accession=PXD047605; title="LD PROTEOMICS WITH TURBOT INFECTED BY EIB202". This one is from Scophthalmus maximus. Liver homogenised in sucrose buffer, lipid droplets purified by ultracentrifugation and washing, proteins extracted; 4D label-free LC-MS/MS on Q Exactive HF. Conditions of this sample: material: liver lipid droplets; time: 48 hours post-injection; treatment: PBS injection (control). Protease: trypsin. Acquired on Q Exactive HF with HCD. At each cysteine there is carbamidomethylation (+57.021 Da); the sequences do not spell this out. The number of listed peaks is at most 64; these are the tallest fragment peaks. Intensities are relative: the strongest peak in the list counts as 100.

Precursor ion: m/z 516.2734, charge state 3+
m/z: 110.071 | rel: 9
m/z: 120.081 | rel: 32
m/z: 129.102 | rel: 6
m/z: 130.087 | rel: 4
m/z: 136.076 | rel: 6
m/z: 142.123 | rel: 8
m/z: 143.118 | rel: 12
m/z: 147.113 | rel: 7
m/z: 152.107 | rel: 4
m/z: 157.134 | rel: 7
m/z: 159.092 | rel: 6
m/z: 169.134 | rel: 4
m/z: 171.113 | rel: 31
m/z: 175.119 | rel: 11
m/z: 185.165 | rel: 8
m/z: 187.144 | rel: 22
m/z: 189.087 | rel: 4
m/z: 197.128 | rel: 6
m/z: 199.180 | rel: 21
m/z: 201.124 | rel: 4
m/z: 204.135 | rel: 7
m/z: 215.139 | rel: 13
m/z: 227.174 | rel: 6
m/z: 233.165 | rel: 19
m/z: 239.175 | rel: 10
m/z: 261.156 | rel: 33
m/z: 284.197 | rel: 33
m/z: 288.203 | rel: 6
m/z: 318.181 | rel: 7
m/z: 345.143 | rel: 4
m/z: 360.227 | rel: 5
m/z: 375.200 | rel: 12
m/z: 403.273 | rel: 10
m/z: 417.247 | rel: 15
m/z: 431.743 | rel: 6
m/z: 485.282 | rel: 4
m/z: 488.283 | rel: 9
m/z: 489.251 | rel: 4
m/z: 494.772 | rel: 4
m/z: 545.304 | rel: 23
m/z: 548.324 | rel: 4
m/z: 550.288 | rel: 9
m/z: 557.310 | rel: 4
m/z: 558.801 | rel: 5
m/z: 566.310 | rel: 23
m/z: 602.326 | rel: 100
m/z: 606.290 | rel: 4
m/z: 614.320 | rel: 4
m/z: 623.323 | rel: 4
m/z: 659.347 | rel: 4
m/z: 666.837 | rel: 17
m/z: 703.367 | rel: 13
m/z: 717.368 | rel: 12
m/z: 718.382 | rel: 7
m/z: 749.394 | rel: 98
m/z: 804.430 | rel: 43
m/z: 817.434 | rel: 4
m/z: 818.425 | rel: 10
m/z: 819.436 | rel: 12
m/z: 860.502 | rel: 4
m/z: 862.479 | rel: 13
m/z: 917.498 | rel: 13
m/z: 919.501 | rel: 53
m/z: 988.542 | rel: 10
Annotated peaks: Imm-F 120.08, y(4) 566.31, a(2) 187.14, y(11)++ 666.84, y(7) 917.50, y(5) 703.37, b(2) 215.14, y(12)++ 717.37, y(1) 175.12, y(8) 988.54, y(9)-NH3++ 550.29, Imm-H 110.07, b(2)-H2O 197.13, y(9)++ 558.80, int. SEQ 345.14, y(10)++ 623.32, y(8)++ 494.77, y(10)-H2O++ 614.32
Candidate: LTSEQALTHPFFR
Probability: 0.99
Mods: none
Elemental formula: C71H107N19O20
Monoisotopic mass: 1545.7940 Da
Precursor neutral mass: 1545.798 Da
Order not fixed by the main ion series: L7-T8, P10-F12